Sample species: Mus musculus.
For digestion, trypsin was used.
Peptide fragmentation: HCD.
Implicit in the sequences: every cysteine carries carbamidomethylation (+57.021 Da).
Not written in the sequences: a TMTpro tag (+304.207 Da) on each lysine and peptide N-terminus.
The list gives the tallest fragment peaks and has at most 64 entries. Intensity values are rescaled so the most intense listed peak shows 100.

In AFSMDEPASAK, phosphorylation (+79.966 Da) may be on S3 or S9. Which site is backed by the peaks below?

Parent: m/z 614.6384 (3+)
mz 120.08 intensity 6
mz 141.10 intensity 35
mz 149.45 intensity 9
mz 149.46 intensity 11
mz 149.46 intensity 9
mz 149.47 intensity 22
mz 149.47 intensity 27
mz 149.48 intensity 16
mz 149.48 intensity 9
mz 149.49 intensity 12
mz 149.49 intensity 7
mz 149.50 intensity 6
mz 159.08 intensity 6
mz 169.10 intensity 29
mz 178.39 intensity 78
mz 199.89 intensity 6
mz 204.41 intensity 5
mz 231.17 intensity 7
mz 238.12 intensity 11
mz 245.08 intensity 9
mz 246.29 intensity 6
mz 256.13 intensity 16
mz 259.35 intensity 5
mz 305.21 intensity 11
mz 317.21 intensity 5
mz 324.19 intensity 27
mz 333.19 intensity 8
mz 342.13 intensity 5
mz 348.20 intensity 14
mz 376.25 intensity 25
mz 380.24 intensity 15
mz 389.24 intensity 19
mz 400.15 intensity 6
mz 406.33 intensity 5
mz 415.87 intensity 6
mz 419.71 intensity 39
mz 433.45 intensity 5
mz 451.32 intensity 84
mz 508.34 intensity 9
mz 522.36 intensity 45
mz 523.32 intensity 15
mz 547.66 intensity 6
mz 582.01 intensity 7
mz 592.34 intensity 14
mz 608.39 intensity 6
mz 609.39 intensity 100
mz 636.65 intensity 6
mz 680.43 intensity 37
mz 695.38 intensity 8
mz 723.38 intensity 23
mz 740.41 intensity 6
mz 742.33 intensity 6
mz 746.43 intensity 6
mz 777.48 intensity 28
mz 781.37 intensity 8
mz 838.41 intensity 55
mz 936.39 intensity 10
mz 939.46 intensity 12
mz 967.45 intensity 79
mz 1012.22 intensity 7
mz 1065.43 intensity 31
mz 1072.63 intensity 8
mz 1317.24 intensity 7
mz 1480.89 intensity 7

Result: site S3, AFS[Phospho]MDEPASAK. What is seen for y3 at 609.39, y4 at 680.43 and b6 at 1065.43 fits S3 and does not fit S9.

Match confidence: 0.99
Marked peaks: 451.32 -> y1 +K, 522.36 -> y2 +A, 609.39 -> y3 +S, 680.43 -> y4 +A, 777.48 -> y5 +P, 389.24 -> y5++, 376.25 -> b1 +A, 523.32 -> b2 +F, 936.39 -> b5 +S[Phospho]MD, 1065.43 -> b6 +E, 380.24 -> y5-H2O++, 592.34 -> b3-H3PO4, 723.38 -> b4-H3PO4, 838.41 -> b5-H3PO4, 967.45 -> b6-H3PO4, 141.10 -> int. PA-CO, 159.08 -> int. AS, 169.10 -> int. PA, 238.12 -> int. PAS-H2O, 245.08 -> int. DE, 256.13 -> int. PAS, 342.13 -> int. DEP, 120.08 -> F immonium, 305.21 -> tag ion